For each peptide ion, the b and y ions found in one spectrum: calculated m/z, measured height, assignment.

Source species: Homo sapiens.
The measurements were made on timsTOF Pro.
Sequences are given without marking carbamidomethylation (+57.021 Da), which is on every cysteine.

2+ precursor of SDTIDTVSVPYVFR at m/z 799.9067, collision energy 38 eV
304.114 / 53% b3
322.187 / 43% y2
417.198 / 29% b4
421.256 / 49% y3
532.225 / 43% b5
584.319 / 34% y4
633.273 / 53% b6
681.372 / 63% y5
732.341 / 9% b7
780.440 / 24% y6
819.373 / 40% b8
867.472 / 100% y7
918.441 / 40% b9
966.541 / 38% y8
1067.588 / 14% y9
1182.615 / 61% y10
1295.699 / 23% y11
1396.747 / 11% y12

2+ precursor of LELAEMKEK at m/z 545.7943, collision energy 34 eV
243.134 / 62% b2
404.250 / 67% y3
535.291 / 47% y4
556.298 / 44% b5
664.333 / 49% y5
735.371 / 100% y6
848.455 / 53% y7
977.497 / 38% y8

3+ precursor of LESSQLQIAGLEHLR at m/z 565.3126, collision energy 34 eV
330.166 / 60% b3
425.262 / 57% y3
545.257 / 89% b5
554.305 / 95% y4
667.389 / 94% y5
724.410 / 99% y6
786.399 / 100% b7
795.447 / 85% y7
908.531 / 70% y8
1036.590 / 77% y9
1149.674 / 38% y10

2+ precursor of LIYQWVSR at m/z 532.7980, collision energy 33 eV
361.219 / 80% y3
390.239 / 84% b3
518.297 / 100% b4
547.299 / 83% y4
675.357 / 92% y5
803.445 / 42% b6
838.421 / 69% y6
951.505 / 66% y7

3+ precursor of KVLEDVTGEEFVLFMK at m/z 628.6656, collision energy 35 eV
425.222 / 38% y3
538.306 / 39% y4
550.278 / 55% y9++
585.324 / 49% b5
637.374 / 58% y5
684.393 / 48% b6
784.443 / 100% y6
785.440 / 58% b7
842.462 / 42% b8
913.485 / 55% y7
971.504 / 18% b9
1042.528 / 29% y8
1200.597 / 19% y10
1247.615 / 38% b11

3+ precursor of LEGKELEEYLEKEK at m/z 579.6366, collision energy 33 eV
533.293 / 21% y4
557.293 / 42% b5
646.377 / 59% y5
719.377 / 100% y11++
747.888 / 79% y12++
799.420 / 44% b7
809.440 / 62% y6
938.483 / 25% y7
1067.526 / 42% y8
1180.610 / 27% y9

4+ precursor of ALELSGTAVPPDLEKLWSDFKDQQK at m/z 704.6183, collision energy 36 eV
314.171 / 28% b3
427.255 / 37% b4
514.287 / 42% b5
518.257 / 11% y4
571.309 / 27% b6
646.352 / 23% y5
672.356 / 16% b7
743.393 / 14% b8
776.394 / 8% y12++
793.420 / 29% y6
908.447 / 22% y7
938.976 / 27% y15++
987.502 / 100% y16++
1037.036 / 39% y17++
1151.589 / 30% y20++

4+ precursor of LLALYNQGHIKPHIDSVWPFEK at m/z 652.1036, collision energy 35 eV
227.175 / 100% b2
276.155 / 47% y2
298.213 / 52% b3
411.297 / 64% b4
423.224 / 62% y3
520.277 / 63% y4
629.317 / 66% y10++
688.403 / 25% b6
706.356 / 77% y5
741.891 / 46% y12++
866.962 / 66% y14++
892.456 / 62% y7
895.473 / 63% y15++
1007.483 / 46% y8
1098.055 / 55% y18++
1120.567 / 57% y9
1354.679 / 29% y11

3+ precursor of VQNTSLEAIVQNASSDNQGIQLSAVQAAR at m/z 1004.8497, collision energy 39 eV
317.193 / 49% y3
443.225 / 34% b4
445.252 / 47% y4
544.320 / 20% y5
557.322 / 72% y11++
615.357 / 28% y6
621.352 / 38% y12++
643.341 / 22% b6
702.389 / 52% y7
772.384 / 24% b7
779.403 / 13% y15++
815.473 / 31% y8
822.919 / 53% y16++
843.421 / 31% b8
858.437 / 55% y17++
915.459 / 5% y18++
943.532 / 33% y9
956.505 / 36% b9
979.488 / 54% y19++
1029.022 / 100% y20++
1055.573 / 25% b10
1085.564 / 36% y21++
1113.637 / 21% y11
1183.632 / 19% b11
1185.604 / 23% y23++
1241.696 / 36% y12

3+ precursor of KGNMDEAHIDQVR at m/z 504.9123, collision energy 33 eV
402.246 / 100% y3
517.273 / 43% y4
546.234 / 41% b5
630.357 / 93% y5
675.277 / 55% b6
692.817 / 66% y12++
746.314 / 65% b7
767.416 / 85% y6
838.453 / 89% y7
883.373 / 96% b8
967.496 / 86% y8
1082.522 / 44% y9

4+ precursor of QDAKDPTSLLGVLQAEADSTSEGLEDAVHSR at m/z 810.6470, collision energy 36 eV
399.210 / 53% y3
443.225 / 64% b4
478.738 / 88% b9++
535.280 / 61% b10++
558.252 / 73% b5
563.791 / 100% b11++
569.315 / 47% y5
613.325 / 74% b12++
650.810 / 56% y12++
655.305 / 40% b6
694.326 / 31% y13++
733.896 / 81% b14++
751.840 / 80% y14++
769.415 / 36% b15++
813.385 / 74% y7
843.384 / 55% b8
869.455 / 30% b17++
887.398 / 41% y17++
951.427 / 53% y18++
956.468 / 57% b9
983.490 / 43% y9
1007.969 / 72% y19++
1069.552 / 54% b10
1086.014 / 61% y21++
1112.533 / 20% y10
1126.574 / 40% b11
1199.565 / 25% y11
1225.642 / 6% b12
1338.726 / 79% b13
1502.672 / 16% y14

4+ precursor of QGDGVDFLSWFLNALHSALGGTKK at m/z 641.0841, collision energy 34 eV
381.229 / 42% y8++
490.298 / 60% y5
572.231 / 100% b6
598.841 / 62% y12++
655.383 / 76% y13++
719.299 / 38% b7
728.917 / 80% y14++
761.452 / 100% y8
821.957 / 56% y15++
832.384 / 38% b8
865.473 / 34% y16++
898.510 / 48% y9
919.416 / 37% b9
1011.595 / 67% y10
1105.495 / 15% b10